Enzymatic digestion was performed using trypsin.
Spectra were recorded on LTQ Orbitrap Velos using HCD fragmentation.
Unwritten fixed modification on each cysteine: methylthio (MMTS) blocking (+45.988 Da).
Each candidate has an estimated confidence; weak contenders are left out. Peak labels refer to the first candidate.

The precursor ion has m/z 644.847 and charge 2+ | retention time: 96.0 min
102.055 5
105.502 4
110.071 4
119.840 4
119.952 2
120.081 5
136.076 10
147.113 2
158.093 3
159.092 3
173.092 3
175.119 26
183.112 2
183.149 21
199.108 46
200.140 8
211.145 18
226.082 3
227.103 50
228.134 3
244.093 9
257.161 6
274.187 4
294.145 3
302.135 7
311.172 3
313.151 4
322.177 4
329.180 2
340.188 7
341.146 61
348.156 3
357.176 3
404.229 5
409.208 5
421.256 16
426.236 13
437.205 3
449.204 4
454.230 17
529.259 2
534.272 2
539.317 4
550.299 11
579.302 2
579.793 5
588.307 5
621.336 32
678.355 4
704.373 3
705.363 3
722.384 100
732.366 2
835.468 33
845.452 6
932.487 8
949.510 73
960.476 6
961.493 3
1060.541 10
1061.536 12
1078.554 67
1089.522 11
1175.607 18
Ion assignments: 175.119 y1+ | 274.187 y2+ | 421.256 y3+ | 550.299 y4+ | 621.336 y5+ | 311.172 y5++ | 722.384 y6+ | 835.468 y7+ | 949.510 y8+ | 1078.554 y9+ | 1175.607 y10+ | 588.307 y10++ | 211.145 b2+ | 340.188 b3+ | 454.230 b4+ | 158.093 y1-NH3+ | 257.161 y2-NH3+ | 404.229 y3-NH3+ | 704.373 y6-H2O+ | 705.363 y6-NH3+ | 932.487 y8-NH3+ | 1060.541 y9-H2O+ | 1061.536 y9-NH3+ | 579.302 y10-H2O++ | 579.793 y10-NH3++ | 322.177 b3-H2O+ | 437.205 b4-NH3+ | 183.149 a2+ | 426.236 a4+ | 173.092 int(TA) | 199.108 int(PE-CO) | 200.140 int(NI-CO) | 226.082 int(EN-H2O) | 227.103 int(PE) | 228.134 int(NI) | 244.093 int(EN) | 302.135 int(TAE) | 329.180 int(NIT) | 341.146 int(PEN) | 348.156 int(AEF) | 357.176 int(ENI) | 449.204 int(TAEF) | 102.055 immonium E | 120.081 immonium F
Possible sequences:
1) LPENITAEFVR (prob. 0.99)
Mods: none; Molecular formula: C58H93N15O18; Theoretical neutral mass: 1287.6823 Da; Intensity explained: 90%; Backbone bonds with an ion: 10 of 10; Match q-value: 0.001; Measured neutral mass: 1287.679 Da; Termini: one end was not made by the enzyme; Order not fixed by the main ion series: none